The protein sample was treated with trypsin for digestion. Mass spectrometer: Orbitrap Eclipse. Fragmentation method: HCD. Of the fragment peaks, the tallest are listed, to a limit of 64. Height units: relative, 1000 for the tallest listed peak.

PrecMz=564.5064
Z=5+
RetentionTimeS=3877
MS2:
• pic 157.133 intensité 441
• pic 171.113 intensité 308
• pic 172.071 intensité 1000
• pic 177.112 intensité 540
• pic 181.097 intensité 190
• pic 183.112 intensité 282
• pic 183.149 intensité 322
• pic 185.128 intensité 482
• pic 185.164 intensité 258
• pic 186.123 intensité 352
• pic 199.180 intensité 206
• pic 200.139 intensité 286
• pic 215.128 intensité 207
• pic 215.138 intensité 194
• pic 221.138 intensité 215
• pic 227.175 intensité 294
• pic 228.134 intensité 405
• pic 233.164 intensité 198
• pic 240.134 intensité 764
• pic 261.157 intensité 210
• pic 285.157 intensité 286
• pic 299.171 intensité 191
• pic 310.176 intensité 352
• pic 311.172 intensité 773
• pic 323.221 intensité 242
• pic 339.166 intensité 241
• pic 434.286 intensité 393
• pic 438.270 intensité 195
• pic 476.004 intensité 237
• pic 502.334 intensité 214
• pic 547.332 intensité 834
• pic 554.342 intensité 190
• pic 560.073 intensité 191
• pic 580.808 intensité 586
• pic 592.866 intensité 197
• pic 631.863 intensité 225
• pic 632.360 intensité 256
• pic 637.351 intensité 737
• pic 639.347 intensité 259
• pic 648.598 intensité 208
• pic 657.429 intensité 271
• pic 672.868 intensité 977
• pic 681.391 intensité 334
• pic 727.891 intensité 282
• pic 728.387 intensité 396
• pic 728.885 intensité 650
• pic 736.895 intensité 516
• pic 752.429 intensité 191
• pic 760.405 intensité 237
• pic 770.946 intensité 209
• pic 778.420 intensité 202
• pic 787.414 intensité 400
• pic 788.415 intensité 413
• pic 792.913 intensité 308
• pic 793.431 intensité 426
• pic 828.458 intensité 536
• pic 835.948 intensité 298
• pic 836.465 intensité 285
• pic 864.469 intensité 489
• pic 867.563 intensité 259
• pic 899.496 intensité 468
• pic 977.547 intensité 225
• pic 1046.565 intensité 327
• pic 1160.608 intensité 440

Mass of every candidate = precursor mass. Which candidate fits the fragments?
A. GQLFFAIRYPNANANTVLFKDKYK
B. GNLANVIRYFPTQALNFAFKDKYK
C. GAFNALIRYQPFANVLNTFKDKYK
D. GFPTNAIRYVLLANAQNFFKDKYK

Chosen: B (GNLANVIRYFPTQALNFAFKDKYK). Looking at matched b and y ions, we get 5 for A, 15 for B, 4 for C and 4 for D.

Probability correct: 99%
Interpreted peaks:
| m/z | ion |
|---|---|
| 172.07 | b2 |
| 285.16 | b3 |
| 299.17 | internal-NLA |
| 310.18 | y2 |
| 339.17 | b4-NH3 |
| 438.27 | y3 |
| 580.81 | y9 2+ |
| 637.35 | y10 2+ |
| 672.87 | y11 2+ |
| 681.39 | y5 |
| 727.89 | y12-H2O 2+ |
| 728.39 | y12-NH3 2+ |
| 728.89 | b13-H2O 2+ |
| 736.90 | y12 2+ |
| 778.42 | y13-H2O 2+ |
| 787.41 | y13 2+ |
| 828.46 | y6 |
| 835.95 | y14 2+ |
| 899.50 | y7 |
| 1046.57 | y8 |
| 1160.61 | y9 |